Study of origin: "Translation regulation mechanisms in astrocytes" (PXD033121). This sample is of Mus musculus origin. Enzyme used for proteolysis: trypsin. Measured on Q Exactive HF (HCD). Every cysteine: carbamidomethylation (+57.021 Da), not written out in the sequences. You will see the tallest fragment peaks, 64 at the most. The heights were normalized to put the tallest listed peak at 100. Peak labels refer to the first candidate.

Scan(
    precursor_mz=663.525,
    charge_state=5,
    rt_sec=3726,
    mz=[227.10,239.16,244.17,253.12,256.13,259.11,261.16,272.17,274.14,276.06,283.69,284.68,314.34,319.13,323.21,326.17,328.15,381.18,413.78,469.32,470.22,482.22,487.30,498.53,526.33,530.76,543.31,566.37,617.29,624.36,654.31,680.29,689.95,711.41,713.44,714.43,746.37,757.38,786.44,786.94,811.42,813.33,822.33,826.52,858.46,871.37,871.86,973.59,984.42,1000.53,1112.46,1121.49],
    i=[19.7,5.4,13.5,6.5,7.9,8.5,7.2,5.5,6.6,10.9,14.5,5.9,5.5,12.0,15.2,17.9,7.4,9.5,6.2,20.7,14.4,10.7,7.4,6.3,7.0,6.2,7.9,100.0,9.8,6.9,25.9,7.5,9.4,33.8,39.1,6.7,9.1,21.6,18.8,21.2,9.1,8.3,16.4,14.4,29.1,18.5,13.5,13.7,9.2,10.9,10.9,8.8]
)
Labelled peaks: 244.17 y2, 283.69 y5++, 323.21 int(PPK), 328.15 b3-NH3, 469.32 y4, 487.30 y8++, 566.37 y5, 713.44 y6, 826.52 y7, 973.59 y8, 1121.49 b21++
Best candidate: ESKYGPPCPPCPAPEFEGGPSVFLFPPKPK [60%]